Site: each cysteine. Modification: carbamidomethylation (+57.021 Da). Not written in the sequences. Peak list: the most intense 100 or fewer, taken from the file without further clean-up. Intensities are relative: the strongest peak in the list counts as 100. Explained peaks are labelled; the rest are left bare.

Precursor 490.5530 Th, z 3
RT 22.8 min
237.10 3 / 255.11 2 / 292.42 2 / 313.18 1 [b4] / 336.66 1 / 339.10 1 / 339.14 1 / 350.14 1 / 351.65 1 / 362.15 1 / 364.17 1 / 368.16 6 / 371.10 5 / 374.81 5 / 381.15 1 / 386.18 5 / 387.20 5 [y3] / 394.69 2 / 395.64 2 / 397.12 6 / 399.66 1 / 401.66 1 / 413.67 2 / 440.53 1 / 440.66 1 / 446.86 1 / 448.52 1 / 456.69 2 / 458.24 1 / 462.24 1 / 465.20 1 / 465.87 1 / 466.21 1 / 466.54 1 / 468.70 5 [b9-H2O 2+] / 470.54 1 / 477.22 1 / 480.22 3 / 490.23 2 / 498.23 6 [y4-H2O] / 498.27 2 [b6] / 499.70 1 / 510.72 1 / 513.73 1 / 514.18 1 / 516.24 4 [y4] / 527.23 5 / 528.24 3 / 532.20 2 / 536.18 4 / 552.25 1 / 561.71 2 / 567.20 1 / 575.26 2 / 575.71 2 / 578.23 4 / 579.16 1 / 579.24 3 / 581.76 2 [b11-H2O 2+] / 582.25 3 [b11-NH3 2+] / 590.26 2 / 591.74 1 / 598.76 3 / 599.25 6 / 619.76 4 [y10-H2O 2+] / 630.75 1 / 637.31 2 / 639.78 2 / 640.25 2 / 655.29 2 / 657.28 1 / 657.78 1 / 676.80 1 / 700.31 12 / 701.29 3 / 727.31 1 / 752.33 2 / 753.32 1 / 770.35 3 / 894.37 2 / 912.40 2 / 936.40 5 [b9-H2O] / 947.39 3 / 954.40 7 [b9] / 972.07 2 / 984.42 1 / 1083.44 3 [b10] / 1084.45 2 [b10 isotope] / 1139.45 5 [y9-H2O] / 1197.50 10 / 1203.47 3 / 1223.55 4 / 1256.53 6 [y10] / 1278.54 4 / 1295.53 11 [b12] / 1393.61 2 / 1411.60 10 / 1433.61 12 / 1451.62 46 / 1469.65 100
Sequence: GGVVNAFDREPDR and a calcium ion in place of two protons (+37.947 Da), position not fixed by the fragments [high, 90%]

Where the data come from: Organism: Caulobacter vibrioides NA1000. Caulobacter vibrioides strains with mutated or truncated PcoB (outer membrane copper transporter) and PcoA were compared by proteomics of periplasmic/outer membrane fractions. The study asks how the PcoB N-terminal domain affects PcoA and PcoB abundance and stability. Periplasmic/OM extraction with Zwittergent, FASP digestion with trypsin or trypsin/Glu-C, nanoElute C18 column, timsTOF Pro PASEF, Mascot search. Sample details: strain: NA1000; medium: PYE. Digest: trypsin. Spectrometer: timsTOF Pro.